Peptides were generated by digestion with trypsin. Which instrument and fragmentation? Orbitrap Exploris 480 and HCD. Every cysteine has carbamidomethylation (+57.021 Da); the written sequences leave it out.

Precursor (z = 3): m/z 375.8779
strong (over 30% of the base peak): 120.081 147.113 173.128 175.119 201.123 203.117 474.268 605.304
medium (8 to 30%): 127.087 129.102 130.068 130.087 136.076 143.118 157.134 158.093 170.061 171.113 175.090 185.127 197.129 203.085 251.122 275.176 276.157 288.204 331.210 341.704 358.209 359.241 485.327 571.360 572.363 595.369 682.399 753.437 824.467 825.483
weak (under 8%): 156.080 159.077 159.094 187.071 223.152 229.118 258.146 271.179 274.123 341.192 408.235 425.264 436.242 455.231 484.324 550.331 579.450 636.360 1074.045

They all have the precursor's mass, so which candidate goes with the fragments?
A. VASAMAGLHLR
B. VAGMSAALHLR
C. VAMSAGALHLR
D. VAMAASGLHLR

D
Matched ions (b and y): 6 for A, 4 for B, 5 for C and 9 for D.

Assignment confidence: almost certain
Fragment matches:
y1: 175.119
y2: 288.204
y3: 425.264
y5: 595.369
y6: 682.399
y6^2: 341.704
y7: 753.437
y8: 824.467
b2: 171.113
y1-NH3: 158.093
y2-NH3: 271.179
y3-NH3: 408.235
a2: 143.118
int(SGL): 258.146
int(AMA): 274.123